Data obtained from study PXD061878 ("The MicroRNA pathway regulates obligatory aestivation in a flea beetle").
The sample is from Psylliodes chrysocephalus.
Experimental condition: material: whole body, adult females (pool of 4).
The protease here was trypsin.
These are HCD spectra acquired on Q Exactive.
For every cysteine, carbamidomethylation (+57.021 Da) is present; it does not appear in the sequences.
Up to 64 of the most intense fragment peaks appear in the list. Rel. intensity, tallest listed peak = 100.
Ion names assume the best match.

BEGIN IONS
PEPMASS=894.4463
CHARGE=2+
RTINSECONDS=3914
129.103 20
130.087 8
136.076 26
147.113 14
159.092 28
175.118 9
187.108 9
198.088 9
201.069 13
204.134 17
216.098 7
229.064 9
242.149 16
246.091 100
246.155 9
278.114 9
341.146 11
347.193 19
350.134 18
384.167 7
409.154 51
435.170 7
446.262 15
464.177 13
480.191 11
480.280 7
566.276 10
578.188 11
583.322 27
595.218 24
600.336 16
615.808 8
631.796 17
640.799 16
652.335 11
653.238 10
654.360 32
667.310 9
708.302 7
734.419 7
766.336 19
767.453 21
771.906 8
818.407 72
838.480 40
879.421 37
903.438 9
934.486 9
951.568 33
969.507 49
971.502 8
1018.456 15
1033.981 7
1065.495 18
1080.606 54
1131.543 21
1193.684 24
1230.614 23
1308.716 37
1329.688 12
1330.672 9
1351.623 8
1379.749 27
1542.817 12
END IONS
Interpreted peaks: 129.10 y1-H2O+; 130.09 y1-NH3+; 136.08 immonium Y; 147.11 y1+; 229.06 b2-NH3+; 246.09 b2+; 278.11 int NY; 347.19 y3+; 350.13 int YAD; 409.15 b3+; 446.26 y4+; 464.18 int NYAD; 480.19 b4+; 578.19 b5-NH3+; 583.32 y5+; 595.22 b5+; 654.36 y6+; 708.30 b6+; 771.91 y14++; 838.48 y8+; 951.57 y9+; 1080.61 y10+; 1193.68 y11+; 1308.72 y12+; 1379.75 y13+; 1542.82 y14+
Proposed peptides:
1. MNYADIELAIAHVAEK - 0.90
Mods: none
Chemical formula: C79H126N20O25S
Calculated mass: 1786.8924 Da
Precursor error: -8.0 ppm
Share of listed intensity explained: 52%
Cleavages seen: 12 of 15
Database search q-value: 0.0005
Source protein: Dihydrolipoyllysine-residue succinyltransferase component of 2-oxoglutarate dehydrogenase complex, mitochondrial (PSYICH_LOCUS15619, A0A9P0DBL7)
Location: 364-379
Organism: Psylliodes chrysocephalus